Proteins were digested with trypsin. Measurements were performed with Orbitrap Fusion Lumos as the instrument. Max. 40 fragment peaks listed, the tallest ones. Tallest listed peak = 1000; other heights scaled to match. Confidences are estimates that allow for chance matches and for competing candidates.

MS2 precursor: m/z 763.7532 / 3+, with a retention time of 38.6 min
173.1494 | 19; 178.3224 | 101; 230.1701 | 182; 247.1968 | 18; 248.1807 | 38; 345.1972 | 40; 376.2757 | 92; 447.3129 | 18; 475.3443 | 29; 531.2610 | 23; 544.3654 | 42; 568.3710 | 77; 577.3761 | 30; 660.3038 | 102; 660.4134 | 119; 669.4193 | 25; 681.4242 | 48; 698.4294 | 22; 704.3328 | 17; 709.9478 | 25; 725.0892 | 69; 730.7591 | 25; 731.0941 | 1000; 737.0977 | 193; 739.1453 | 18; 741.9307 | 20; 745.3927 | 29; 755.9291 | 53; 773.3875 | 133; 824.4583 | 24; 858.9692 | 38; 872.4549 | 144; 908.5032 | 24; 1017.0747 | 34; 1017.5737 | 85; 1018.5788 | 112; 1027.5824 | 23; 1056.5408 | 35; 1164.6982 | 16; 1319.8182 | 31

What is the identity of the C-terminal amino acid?
K, lysine.

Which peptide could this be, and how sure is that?
1. [TMT6plex]-DGEEIVPSPK[TMT6plex]HS[Phospho]VK[TMT6plex]: near certain, 99%

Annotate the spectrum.
230.1701 (cleaved tag) | 345.1972 (b1) | 376.2757 (y1) | 475.3443 (y2) | 531.2610 (b3) | 544.3654 (y3-H3PO4) | 568.3710 (y6-H3PO4^2) | 660.3038 (b4) | 660.4134 (y8-H3PO4^2) | 681.4242 (y4-H3PO4) | 709.9478 (y9-H3PO4^2) | 731.0941 (precursor-H3PO4^3) | 745.3927 (a5) | 755.9291 (b10^2) | 773.3875 (b5) | 824.4583 (b11^2) | 858.9692 (b12-H3PO4^2) | 872.4549 (b6) | 908.5032 (b13-H3PO4^2) | 1056.5408 (b8) | 1319.8182 (y8-H3PO4)

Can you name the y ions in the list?
y1 and y2.

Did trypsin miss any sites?
1 missed: after K10.